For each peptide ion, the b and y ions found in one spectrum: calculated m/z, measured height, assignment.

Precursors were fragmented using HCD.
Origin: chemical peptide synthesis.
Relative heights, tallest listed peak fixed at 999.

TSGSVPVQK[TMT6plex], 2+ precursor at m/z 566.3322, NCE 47
(504.334, 999) (y(2))
(700.456, 869) (y(4))
(376.276, 709) (y(1))
(189.087, 589) (b(2))
(603.403, 430) (y(3))
(333.140, 140) (b(4))
(246.108, 90) (b(3))
(350.731, 20) (y(4)(2+))

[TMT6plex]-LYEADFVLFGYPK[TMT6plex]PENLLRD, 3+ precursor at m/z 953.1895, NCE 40
(821.424, 999) (b(5))
(968.493, 549) (b(6))
(1067.561, 320) (b(7))
(343.254, 290) (b(1))
(635.360, 240) (b(3))
(856.452, 210) (y(7))
(1310.763, 200) (y(9))
(655.885, 180) (y(9)(2+))
(506.318, 140) (b(2))
(630.357, 130) (y(5))
(706.397, 120) (b(4))
(1180.645, 100) (b(8))
(1530.848, 90) (y(11))
(607.359, 80) (y(8)(2+))
(1677.916, 60) (y(12))
(765.927, 40) (y(11)(2+))
(290.146, 30) (y(2))
(403.230, 30) (y(3))
(516.314, 30) (y(4))
(737.417, 30) (y(10)(2+))
(1213.710, 30) (y(8))
(1473.826, 30) (y(10))
(1791.000, 30) (y(13))
(896.004, 20) (y(13)(2+))
(1327.714, 20) (b(9))
(1384.735, 20) (b(10))
(759.400, 10) (y(6))
(1001.558, 10) (b(13)(2+))
(1019.072, 10) (y(15)(2+))

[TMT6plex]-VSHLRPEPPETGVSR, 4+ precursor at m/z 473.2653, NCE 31
(524.809, 999) (b(7)(2+))
(382.559, 819) (b(8)(3+))
(573.335, 669) (b(8)(2+))
(519.289, 490) (y(5))
(418.241, 380) (y(4))
(686.383, 350) (b(10)(2+))
(350.208, 250) (b(7)(3+))
(648.331, 130) (y(6))
(262.151, 110) (y(2))
(361.219, 90) (y(3))
(745.384, 90) (y(7))
(175.119, 60) (y(1))
(411.761, 60) (b(5)(2+))
(260.148, 40) (y(5)(2+))
(277.168, 40) (b(3)(2+))
(416.271, 30) (b(2))
(553.330, 30) (b(3))
(765.417, 30) (b(12)(2+))
(307.194, 20) (b(6)(3+))
(329.239, 20) (b(1))
(414.910, 20) (b(9)(3+))
(421.722, 20) (y(8)(2+))
(457.924, 20) (b(10)(3+))
(460.287, 20) (b(6)(2+))
(373.196, 10) (y(7)(2+))
(621.861, 10) (b(9)(2+))
(669.362, 10) (y(12)(2+))
(736.907, 10) (b(11)(2+))

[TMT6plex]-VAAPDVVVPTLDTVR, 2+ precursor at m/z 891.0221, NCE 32
(471.313, 999) (b(3))
(400.276, 649) (b(2))
(329.239, 539) (b(1))
(1310.731, 539) (y(12))
(375.235, 430) (y(3))
(683.393, 320) (b(5))
(980.598, 280) (b(8))
(1098.652, 270) (y(10))
(801.446, 240) (y(7))
(1452.806, 240) (y(14))
(881.529, 190) (b(7))
(175.119, 170) (y(1))
(1381.769, 140) (y(13))
(782.461, 130) (b(6))
(900.515, 90) (y(8))
(999.583, 80) (y(9))
(1406.809, 50) (b(12))
(274.187, 30) (y(2))
(490.262, 30) (y(4))
(1213.679, 30) (y(11))
(603.346, 20) (y(5))
(1606.925, 20) (b(14))
(568.366, 10) (b(4))

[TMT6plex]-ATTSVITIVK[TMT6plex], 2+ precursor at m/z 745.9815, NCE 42
(590.335, 999) (b(4))
(376.276, 959) (y(1))
(301.207, 669) (b(1))
(475.344, 569) (y(2))
(402.255, 420) (b(2))
(802.487, 420) (b(6))
(903.535, 380) (b(7))
(503.303, 360) (b(3))
(588.428, 260) (y(3))
(988.660, 90) (y(7))
(901.628, 60) (y(6))
(1016.619, 60) (b(8))
(1115.687, 50) (b(9))
(1089.708, 40) (y(8))
(1190.756, 40) (y(9))
(545.358, 10) (y(8)(2+))

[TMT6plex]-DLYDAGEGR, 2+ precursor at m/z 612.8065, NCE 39
(489.242, 999) (y(5))
(736.371, 679) (b(4))
(232.140, 569) (y(2))
(345.197, 420) (b(1))
(880.416, 240) (y(8))
(458.281, 210) (b(2))
(175.119, 180) (y(1))
(864.430, 170) (b(6))
(621.345, 130) (b(3))
(993.473, 130) (b(7))
(807.409, 110) (b(5))
(767.332, 80) (y(7))
(604.269, 70) (y(6))
(418.204, 50) (y(4))
(1050.494, 50) (b(8))
(361.183, 20) (y(3))

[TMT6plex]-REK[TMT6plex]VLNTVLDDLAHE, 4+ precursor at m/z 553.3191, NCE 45
(285.119, 999) (y(2))
(599.887, 679) (b(6)(2+))
(581.345, 500) (b(11)(3+))
(871.514, 400) (b(11)(2+))
(650.411, 370) (b(7)(2+))
(433.943, 360) (b(7)(3+))
(400.261, 270) (b(6)(3+))
(543.003, 250) (b(10)(3+))
(356.156, 230) (y(3))
(466.966, 220) (b(8)(3+))
(699.945, 220) (b(8)(2+))
(814.001, 140) (b(10)(2+))
(542.866, 130) (b(5)(2+))
(756.487, 70) (b(9)(2+))
(469.241, 60) (y(4))
(699.294, 60) (y(6))
(812.378, 60) (y(7))
(324.552, 50) (b(4)(3+))
(362.246, 50) (b(5)(3+))
(486.324, 50) (b(4)(2+))
(504.661, 50) (b(9)(3+))
(386.271, 40) (b(1))
(436.790, 40) (b(3)(2+))
(584.267, 40) (y(5))
(291.529, 30) (b(3)(3+))
(515.314, 30) (b(2))
(148.060, 20) (y(1))

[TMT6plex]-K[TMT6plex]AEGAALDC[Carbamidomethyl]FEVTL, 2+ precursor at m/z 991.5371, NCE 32
(825.932, 999) (b(11)(2+))
(607.861, 410) (b(8)(2+))
(687.876, 350) (b(9)(2+))
(761.410, 250) (b(10)(2+))
(875.466, 210) (b(12)(2+))
(550.347, 70) (b(7)(2+))
(986.604, 60) (b(6))
(1214.714, 60) (b(8))
(233.150, 50) (y(2))
(915.566, 50) (b(5))
(925.990, 50) (b(13)(2+))
(1099.688, 50) (b(7))
(787.508, 40) (b(3))
(587.428, 30) (b(1))
(1374.745, 20) (b(9))
(658.465, 10) (b(2))
(844.529, 10) (b(4))
(1650.856, 10) (b(11))

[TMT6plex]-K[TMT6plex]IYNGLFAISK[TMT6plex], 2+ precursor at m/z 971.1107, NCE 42
(587.428, 999) (b(1))
(376.276, 500) (y(1))
(463.308, 460) (y(2))
(517.824, 250) (b(5)(2+))
(700.512, 230) (b(2))
(1034.640, 210) (b(5))
(574.366, 200) (b(6)(2+))
(977.618, 200) (b(4))
(1147.724, 150) (b(6))
(576.392, 140) (y(3))
(1365.829, 130) (b(8))
(647.429, 120) (y(4))
(647.900, 120) (b(7)(2+))
(1294.792, 120) (b(7))
(794.497, 110) (y(5))
(863.576, 110) (b(3))
(964.603, 90) (y(7))
(1241.709, 40) (y(9))

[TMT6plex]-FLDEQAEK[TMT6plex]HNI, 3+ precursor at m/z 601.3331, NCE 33
(710.398, 999) (b(8)(2+))
(605.350, 519) (b(3))
(383.204, 270) (y(3))
(734.392, 270) (b(4))
(778.927, 180) (b(9)(2+))
(599.325, 160) (y(8)(2+))
(246.145, 120) (y(2))
(740.462, 120) (y(4))
(862.451, 120) (b(5))
(370.734, 100) (y(4)(2+))
(490.323, 100) (b(2))
(470.774, 80) (y(6)(2+))
(869.504, 80) (y(5))
(377.239, 70) (b(1))
(435.256, 70) (y(5)(2+))
(933.488, 70) (b(6))
(940.541, 70) (y(6))
(1062.531, 60) (b(7))
(534.804, 50) (y(7)(2+))
(713.380, 30) (y(10)(2+))
(132.102, 10) (y(1))
(656.838, 10) (y(9)(2+))

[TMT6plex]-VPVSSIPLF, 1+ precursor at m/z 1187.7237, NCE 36
(329.239, 999) (b(1))
(699.424, 699) (b(5))
(612.392, 330) (b(4))
(525.360, 150) (b(3))
(812.508, 120) (b(6))
(376.223, 80) (y(3))
(426.291, 80) (b(2))
(279.170, 30) (y(2))

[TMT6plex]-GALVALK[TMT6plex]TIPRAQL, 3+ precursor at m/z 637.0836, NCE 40
(606.908, 999) (b(8)(2+))
(471.313, 733) (b(3))
(570.381, 699) (b(4))
(556.384, 616) (b(7)(2+))
(663.450, 599) (b(9)(2+))
(641.418, 583) (b(5))
(584.352, 566) (y(5))
(358.229, 466) (b(2))
(798.483, 300) (y(7))
(287.192, 250) (b(1))
(670.435, 183) (y(10)(2+))
(754.502, 183) (b(6))
(578.374, 166) (y(8)(2+))
(697.436, 166) (y(6))
(719.969, 166) (y(11)(2+))
(634.916, 133) (y(9)(2+))
(1339.862, 117) (y(10))
(812.030, 100) (y(13)(2+))
(1155.741, 100) (y(8))
(711.976, 83) (b(10)(2+))
(776.511, 83) (y(12)(2+))
(487.299, 67) (y(4))
(1268.825, 67) (y(9))
(132.102, 33) (y(1))
(331.198, 33) (y(3))
(1438.931, 33) (y(11))
(260.160, 17) (y(2))

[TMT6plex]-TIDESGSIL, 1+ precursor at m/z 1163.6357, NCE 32
(559.329, 999) (b(3))
(919.457, 719) (b(7))
(688.371, 480) (b(4))
(331.218, 410) (b(1))
(444.302, 310) (b(2))
(775.404, 300) (b(5))
(1032.541, 300) (b(8))
(832.425, 290) (b(6))

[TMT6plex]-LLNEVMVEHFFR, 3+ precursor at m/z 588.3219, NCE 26
(699.424, 999) (b(4))
(798.492, 689) (b(5))
(965.466, 669) (y(7))
(735.357, 549) (y(5))
(834.426, 490) (y(6))
(606.315, 430) (y(4))
(929.533, 390) (b(6))
(483.237, 300) (y(7)(2+))
(417.716, 210) (y(6)(2+))
(570.381, 210) (b(3))
(303.661, 190) (y(4)(2+))
(532.771, 190) (y(8)(2+))
(469.256, 180) (y(3))
(1157.644, 130) (b(8))
(343.254, 120) (b(1))
(647.855, 120) (b(9)(2+))
(368.182, 100) (y(5)(2+))
(456.338, 100) (b(2))
(175.119, 80) (y(1))
(721.389, 80) (b(10)(2+))
(322.187, 70) (y(2))
(1028.601, 70) (b(7))
(794.923, 50) (b(11)(2+))
(597.292, 40) (y(9)(2+))
(1064.535, 40) (y(8))